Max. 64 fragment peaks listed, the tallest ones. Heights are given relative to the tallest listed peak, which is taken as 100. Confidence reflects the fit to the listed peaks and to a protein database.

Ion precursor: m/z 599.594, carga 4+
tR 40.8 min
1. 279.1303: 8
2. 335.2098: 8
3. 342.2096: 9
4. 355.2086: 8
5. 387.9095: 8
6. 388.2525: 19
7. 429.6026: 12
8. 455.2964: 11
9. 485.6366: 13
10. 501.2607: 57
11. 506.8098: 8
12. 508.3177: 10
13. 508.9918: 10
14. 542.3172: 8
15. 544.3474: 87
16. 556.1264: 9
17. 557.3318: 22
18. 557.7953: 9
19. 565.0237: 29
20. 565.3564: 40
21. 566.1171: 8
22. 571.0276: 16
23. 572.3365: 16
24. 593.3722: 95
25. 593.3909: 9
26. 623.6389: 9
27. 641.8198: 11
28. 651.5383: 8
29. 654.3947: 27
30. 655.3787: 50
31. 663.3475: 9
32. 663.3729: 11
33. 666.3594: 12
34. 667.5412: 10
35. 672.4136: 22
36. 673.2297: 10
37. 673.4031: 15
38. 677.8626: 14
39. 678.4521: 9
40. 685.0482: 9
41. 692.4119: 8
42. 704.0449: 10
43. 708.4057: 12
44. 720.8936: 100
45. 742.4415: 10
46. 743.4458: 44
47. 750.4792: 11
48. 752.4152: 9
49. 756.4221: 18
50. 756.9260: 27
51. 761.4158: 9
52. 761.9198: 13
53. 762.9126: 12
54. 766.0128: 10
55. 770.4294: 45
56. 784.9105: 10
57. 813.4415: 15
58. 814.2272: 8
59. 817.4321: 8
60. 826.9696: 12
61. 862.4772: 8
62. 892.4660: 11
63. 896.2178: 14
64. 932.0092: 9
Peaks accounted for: 388.25 -> y4 | 544.35 -> y6 | 672.41 -> y7 | 743.45 -> y8 | 756.42 -> y22(3+) | 557.33 -> b5 | 542.32 -> b10(2+) | 663.37 -> b12(2+) | 720.89 -> b13(2+) | 770.43 -> b14(2+) | 826.97 -> b15(2+) | 862.48 -> b16(2+) | 655.38 -> y7-17 | 761.42 -> b14-18(2+) | 761.92 -> b14-17(2+)
Peptide call: KVISELNGKNIEDVIAQGVGKLA 90%
Modified residues: none; Bonds covered: 10 of 22; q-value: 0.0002; Precursor neutral mass: 2394.347 Da

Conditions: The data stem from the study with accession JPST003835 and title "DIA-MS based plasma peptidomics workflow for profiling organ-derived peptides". Sample from Mus musculus. Recorded for this sample: material: pancreas; extract: endogenous peptide extract. The peptides were not produced by a protease digestion step. The mass spectrometer used for acquisition was timsTOF HT.